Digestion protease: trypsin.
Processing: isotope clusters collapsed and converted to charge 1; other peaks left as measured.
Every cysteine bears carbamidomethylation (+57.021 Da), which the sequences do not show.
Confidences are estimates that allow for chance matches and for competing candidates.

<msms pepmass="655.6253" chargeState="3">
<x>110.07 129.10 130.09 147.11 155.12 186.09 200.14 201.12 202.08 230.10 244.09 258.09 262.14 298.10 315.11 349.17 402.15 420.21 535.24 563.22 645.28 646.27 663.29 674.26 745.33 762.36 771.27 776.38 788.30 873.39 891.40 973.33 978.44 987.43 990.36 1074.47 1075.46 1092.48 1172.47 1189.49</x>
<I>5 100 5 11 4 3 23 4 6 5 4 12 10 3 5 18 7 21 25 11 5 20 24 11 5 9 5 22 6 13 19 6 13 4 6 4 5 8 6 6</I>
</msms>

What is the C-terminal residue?
Lysine, symbol K.

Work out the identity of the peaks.
y1	147.11
y2	262.14
y3	349.17
y4	420.21
y5	535.24
y6	663.29
y7	776.38
y8	891.40
y9	978.44
y10	1092.48
b2	200.14
b8	745.33
b9	873.39
b10	987.43
b11	1074.47
b12	1189.49
y1-H2O	129.10
y1-NH3	130.09
y6-H2O	645.28
y6-NH3	646.27
y10-NH3	1075.46
b12-NH3	1172.47
internal GQ	186.09
internal NS	202.08
internal PC-CO	230.10
internal QD	244.09
internal PC	258.09
internal PCG	315.11
internal PCGS	402.15

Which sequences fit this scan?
{"AKPCGSSGQNSDIQDASDK": "confident"}